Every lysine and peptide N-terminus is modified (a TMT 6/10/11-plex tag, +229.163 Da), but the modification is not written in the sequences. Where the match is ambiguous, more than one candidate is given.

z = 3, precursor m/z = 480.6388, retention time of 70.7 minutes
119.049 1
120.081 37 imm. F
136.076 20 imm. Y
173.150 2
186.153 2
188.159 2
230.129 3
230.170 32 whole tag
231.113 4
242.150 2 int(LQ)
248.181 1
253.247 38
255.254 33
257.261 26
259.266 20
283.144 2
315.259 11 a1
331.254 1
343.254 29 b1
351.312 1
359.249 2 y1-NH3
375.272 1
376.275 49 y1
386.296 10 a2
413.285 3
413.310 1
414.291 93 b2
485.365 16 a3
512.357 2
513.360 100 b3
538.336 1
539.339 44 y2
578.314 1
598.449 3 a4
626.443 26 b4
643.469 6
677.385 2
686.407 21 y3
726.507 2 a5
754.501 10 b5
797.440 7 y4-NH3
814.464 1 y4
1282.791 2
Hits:
* LAVLQFYK, probability 0.99
Modified residues: only the fixed ones
Monoisotopic mass: 1438.8954 Da
Mass error: -0.6 ppm
Explained intensity: 77%
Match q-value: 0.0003
Measured neutral mass: 1438.895 Da

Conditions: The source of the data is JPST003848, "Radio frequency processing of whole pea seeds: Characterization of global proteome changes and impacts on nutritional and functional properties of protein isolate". The sample was prepared from Lathyrus oleraceus subsp. oleraceus. Conditions of this sample: material: seed protein isolate. enzyme=trypsin. Run on Q Exactive.